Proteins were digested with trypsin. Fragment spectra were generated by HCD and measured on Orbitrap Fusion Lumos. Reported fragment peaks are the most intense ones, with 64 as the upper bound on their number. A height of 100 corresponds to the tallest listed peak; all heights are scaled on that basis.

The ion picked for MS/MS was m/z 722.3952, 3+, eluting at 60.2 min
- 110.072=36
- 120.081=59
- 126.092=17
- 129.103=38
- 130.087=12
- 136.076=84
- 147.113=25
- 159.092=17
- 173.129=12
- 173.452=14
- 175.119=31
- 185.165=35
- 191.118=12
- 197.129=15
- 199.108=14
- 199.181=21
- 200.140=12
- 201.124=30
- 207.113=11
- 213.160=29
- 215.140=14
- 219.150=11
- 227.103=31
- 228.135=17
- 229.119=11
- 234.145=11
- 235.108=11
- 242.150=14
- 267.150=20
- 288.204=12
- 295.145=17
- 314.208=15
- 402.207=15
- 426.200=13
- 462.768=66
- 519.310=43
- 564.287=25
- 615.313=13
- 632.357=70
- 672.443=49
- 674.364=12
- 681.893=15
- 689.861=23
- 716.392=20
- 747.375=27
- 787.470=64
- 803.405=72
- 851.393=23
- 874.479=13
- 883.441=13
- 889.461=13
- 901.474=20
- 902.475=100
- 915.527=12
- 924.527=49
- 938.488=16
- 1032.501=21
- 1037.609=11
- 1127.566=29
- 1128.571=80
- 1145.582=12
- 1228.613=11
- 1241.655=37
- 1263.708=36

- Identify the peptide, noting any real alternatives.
  RLFEQEVPEIHDGLITIR
P(correct): 0.99

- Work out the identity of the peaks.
  imm H: 110.072
imm F: 120.081
y1: 175.119
internal VP: 197.129
internal PE-CO: 199.108
internal EV-CO: 201.124
internal IT: 215.140
internal PE: 227.103
internal EV: 229.119
y2: 288.204
b6^2+: 402.207
y8^2+: 462.768
y9^2+: 519.310
y11^2+: 632.357
y6: 672.443
b5: 674.364
y12^2+: 681.893
b11^2+: 689.861
prec-H2O^3+: 716.392
b12^2+: 747.375
y7: 787.470
b6: 803.405
a7: 874.479
b7: 902.475
y8: 924.527
y9: 1037.609
b9: 1128.571
b10: 1241.655
y11: 1263.708

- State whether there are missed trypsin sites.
  Uncut after R1; total 1.